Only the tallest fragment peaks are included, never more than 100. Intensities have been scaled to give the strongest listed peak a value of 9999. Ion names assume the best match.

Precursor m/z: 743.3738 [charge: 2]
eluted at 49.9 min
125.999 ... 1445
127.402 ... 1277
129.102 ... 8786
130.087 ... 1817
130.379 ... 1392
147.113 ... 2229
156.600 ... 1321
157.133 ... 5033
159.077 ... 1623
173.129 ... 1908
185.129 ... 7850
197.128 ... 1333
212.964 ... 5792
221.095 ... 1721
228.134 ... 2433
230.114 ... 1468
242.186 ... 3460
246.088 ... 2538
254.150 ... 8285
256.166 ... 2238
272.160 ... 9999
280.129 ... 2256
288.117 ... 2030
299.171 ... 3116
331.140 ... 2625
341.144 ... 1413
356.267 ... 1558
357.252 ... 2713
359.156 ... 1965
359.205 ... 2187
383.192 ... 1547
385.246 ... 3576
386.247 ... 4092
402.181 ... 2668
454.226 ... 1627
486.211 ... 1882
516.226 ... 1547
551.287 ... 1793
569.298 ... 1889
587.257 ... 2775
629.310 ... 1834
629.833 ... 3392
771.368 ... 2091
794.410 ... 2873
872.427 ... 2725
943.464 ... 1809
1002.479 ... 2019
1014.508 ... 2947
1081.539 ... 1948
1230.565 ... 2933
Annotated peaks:
221.095 → y2
486.211 → y4
587.257 → y5
872.427 → y8
943.464 → y9
1014.508 → y10
1230.565 → y12
185.129 → b2
256.166 → b3
569.298 → b12++
331.140 → y3-H2O
454.226 → b5-H2O
157.133 → a2
230.114 → internal-AAS
288.117 → internal-ASE
359.156 → internal-AASE
Call: LAASEAATAITHQAM - 99%
Mods: none
Monoisotopic mass: 1484.7293 Da
Intensity explained: 31%
Backbone bonds with an ion: 9 of 14
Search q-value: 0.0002
Organism: Bos taurus
Measured neutral mass: 1484.733 Da

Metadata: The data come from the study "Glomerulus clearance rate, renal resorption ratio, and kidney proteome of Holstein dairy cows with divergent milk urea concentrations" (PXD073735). The material is from Bos taurus. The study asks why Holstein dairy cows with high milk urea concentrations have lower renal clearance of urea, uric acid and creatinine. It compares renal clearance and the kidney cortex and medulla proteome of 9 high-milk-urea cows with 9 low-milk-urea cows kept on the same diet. Sample conditions: strain: German Holstein; material: kidney cortex and medulla; medium: total mixed ration, 15% crude protein. Digest: trypsin. Instrument used: Q Exactive HF.